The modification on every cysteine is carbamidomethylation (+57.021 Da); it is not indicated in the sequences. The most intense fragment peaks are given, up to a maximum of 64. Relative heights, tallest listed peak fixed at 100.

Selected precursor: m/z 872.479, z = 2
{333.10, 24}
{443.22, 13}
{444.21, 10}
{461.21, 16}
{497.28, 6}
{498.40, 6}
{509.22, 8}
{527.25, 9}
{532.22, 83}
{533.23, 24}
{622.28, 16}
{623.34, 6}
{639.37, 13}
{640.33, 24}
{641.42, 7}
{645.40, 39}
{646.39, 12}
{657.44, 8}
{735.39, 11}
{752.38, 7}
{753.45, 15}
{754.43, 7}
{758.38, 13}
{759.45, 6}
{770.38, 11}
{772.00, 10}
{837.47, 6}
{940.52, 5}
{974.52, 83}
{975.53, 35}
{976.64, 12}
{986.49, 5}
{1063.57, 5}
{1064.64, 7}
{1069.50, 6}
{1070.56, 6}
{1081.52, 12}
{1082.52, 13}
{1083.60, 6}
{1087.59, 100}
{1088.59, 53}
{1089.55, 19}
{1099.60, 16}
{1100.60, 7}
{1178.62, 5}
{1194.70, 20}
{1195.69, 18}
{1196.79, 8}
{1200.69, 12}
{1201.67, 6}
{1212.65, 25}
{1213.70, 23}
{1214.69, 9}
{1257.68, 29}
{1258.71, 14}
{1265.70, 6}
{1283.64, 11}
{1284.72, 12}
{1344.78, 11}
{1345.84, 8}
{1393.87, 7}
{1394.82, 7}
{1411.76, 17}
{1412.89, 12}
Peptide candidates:
- ALTNSGIIDTLIAQGKE - 99%
Modified residues: none
Monoisotopic mass: 1742.9414 Da
Share of listed intensity explained: 85%
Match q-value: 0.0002
Peaks accounted for:
333.10  y3+
461.21  y4+
532.22  y5+
645.40  y6+
758.38  y7+
974.52  y9+
1087.59  y10+
1200.69  y11+
1257.68  y12+
1344.78  y13+
657.44  b7+
770.38  b8+
986.49  b10+
1099.60  b11+
1212.65  b12+
1283.64  b13+
1411.76  b14+
443.22  y4-H2O+
1069.50  y10-H2O+
1070.56  y10-NH3+
527.25  b6-NH3+
639.37  b7-H2O+
640.33  b7-NH3+
752.38  b8-H2O+
753.45  b8-NH3+
1081.52  b11-H2O+
1082.52  b11-NH3+
1194.70  b12-H2O+
1265.70  b13-H2O+
1393.87  b14-H2O+
1394.82  b14-NH3+
533.23  y5+ 13C
641.42  b7-NH3+ 13C
646.39  y6+ 13C
754.43  b8-NH3+ 13C
759.45  y7+ 13C
975.53  y9+ 13C
1083.60  b11-NH3+ 13C
1088.59  y10+ 13C
1100.60  b11+ 13C
1195.69  b12-H2O+ 13C
1201.67  y11+ 13C
1213.70  b12+ 13C
1258.71  y12+ 13C
1345.84  y13+ 13C
1412.89  b14+ 13C

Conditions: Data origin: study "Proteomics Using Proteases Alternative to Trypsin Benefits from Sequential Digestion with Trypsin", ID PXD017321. The biological material was derived from Schizosaccharomyces pombe OY26. Experimental condition: strain: oy26; material: whole cell lysate; extract: in-gel digest with GluC. The sample was digested using Glu-C. Spectra were acquired by CID fragmentation; the instrument was LTQ Orbitrap Elite. Fragment tolerance: 0.5 m/z.